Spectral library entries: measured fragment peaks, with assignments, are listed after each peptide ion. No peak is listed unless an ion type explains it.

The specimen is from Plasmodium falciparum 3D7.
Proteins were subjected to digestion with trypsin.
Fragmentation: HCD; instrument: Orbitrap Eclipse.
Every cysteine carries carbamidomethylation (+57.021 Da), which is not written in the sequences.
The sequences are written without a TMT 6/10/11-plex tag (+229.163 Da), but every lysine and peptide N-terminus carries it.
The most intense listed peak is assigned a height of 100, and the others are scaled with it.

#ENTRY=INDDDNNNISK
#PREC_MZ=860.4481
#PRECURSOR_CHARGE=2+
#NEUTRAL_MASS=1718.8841
m/z                 Relative intensity  Ion
===========================================================
230.170             100.0               cleaved tag
315.259             11.3                a1
343.254             8.9                 b1
376.276             21.1                y1
445.297             1.9                 y2-H2O
457.297             5.6                 b2
463.307             13.5                y2
572.323             10.1                b3
576.392             3.1                 y3
687.350             6.9                 b4
690.433             3.4                 y4
802.377             9.6                 b5
804.475             2.0                 y5
851.935             1.8                 parent-NH3++
916.420             4.9                 b6
918.518             4.0                 y6
1030.460            4.4                 b7
1033.545            2.5                 y7
1116.507            2.1                 a8
1127.477            2.7                 b8-NH3
1144.502            8.5                 b8
1148.574            1.8                 y8
Confidence: confident, 99%

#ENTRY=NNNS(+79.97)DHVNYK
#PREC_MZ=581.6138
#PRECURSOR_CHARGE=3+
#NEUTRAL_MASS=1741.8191
m/z                 Relative intensity  Ion
===========================================================
110.071             87.6                imm(H)
230.170             59.1                cleaved tag
253.093             3.7                 internal-DH
344.213             12.5                b1
376.276             43.7                y1
430.261             4.1                 a2
447.207             39.5                b6-H3PO4++
458.256             15.2                b2
539.339             35.7                y2
548.955             3.6                 parent-H3PO4+++
553.762             5.6                 b8-H3PO4++
572.299             12.6                b3
636.355             10.3                y3-NH3
641.320             8.0                 b4-H3PO4
653.382             79.6                y3
752.450             25.1                y4
756.347             100.0               b5-H3PO4
893.406             10.5                b6-H3PO4
Confidence: confident, 99%